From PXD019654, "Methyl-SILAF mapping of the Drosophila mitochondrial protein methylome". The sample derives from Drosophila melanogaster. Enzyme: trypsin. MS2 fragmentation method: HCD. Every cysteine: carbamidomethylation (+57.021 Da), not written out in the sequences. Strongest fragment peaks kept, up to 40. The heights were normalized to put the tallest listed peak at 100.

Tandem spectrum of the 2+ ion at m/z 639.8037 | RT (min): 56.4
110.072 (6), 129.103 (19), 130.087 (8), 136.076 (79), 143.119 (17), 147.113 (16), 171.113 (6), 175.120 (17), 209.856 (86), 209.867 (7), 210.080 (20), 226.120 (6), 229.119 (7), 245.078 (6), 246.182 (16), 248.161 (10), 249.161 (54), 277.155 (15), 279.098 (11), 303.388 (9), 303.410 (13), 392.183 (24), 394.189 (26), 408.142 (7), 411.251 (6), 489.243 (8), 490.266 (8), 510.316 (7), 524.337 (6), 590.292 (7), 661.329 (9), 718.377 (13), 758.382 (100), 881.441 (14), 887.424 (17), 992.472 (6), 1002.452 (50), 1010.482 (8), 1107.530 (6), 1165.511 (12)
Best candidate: IYDEPATANER
Posterior probability: 99%
Calculated mass: 1277.5888 Da
Precursor error: +3.2 ppm
Explained intensity: 55%
Backbone bonds with an ion: 8 of 10
Protein match: Mf5 protein (Mf, Q9VFC7)
Taxon: Drosophila melanogaster
Precursor neutral mass: 1277.593 Da
Order taken from the database: A8-E10
Assigned peaks: y1+ (175.120) | y4+ (489.243) | y5+ (590.292) | y6+ (661.329) | y7+ (758.382) | y8+ (887.424) | y9+ (1002.452) | y10+ (1165.511) | b2+ (277.155) | b3+ (392.183) | a2+ (249.161) | internal-DE (245.078) | internal-YD (279.098) | internal-YDE (408.142) | imm Y (136.076)